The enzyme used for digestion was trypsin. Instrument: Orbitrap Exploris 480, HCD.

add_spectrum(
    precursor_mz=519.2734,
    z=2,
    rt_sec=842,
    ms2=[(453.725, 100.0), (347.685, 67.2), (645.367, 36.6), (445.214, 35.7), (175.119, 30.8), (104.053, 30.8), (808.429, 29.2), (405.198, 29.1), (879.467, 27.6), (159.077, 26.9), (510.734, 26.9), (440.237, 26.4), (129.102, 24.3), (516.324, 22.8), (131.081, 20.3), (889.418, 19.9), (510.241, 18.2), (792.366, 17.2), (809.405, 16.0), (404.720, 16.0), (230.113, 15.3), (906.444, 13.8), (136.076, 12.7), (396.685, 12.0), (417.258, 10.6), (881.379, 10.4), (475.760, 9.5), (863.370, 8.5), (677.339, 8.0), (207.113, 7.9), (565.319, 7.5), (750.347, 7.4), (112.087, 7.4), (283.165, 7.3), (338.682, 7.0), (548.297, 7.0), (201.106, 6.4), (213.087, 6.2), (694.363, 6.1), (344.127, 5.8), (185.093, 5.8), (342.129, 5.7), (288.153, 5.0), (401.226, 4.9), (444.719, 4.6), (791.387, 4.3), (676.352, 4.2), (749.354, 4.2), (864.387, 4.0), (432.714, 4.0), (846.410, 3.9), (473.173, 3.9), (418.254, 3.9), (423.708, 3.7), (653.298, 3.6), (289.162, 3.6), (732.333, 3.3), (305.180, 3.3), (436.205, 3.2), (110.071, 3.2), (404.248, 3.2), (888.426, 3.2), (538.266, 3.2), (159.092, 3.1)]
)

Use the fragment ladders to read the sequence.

The precursor, m/z 519.2734 with charge state 2+, has neutral mass 1036.532 Da.

Starting from water plus a proton (19.018), the y series reads from the C-terminus:
y1 175.119: +156.101 = R
y2 289.162: +114.043 = N
y3 417.258: +128.096 = K
y4 516.324: +99.066 = V
y5 645.367: +129.043 = E
y6 808.429: +163.062 = Y
y7 879.467: +71.038 = A
MH+ minus the last y ion: 158.07 = a mass that would fit A + S, or G + T

b ladder, starting at 1.007 for a proton, read from the N-terminus:
b2 159.077: +158.070 = a mass that would fit A + S, or G + T
b3 230.113: +71.036 = A

Putting the steps together: [gap 158.070]AYEVKNR. This is not a full sequence.

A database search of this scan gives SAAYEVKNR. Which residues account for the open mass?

158.070 = SA (calculated 158.069)
The whole peptide comes to 1036.530 Da, against 1036.532 measured.

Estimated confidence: secure
Identified fragments:
mz,ion
112.087,immonium R-NH3
131.081,a2
136.076,immonium Y
159.077,b2
175.119,y1
230.113,b3
289.162,y2
404.720,y6^2
417.258,y3
423.708,b8-NH3^2
440.237,y7^2
475.760,y8^2
516.324,y4
645.367,y5
808.429,y6
879.467,y7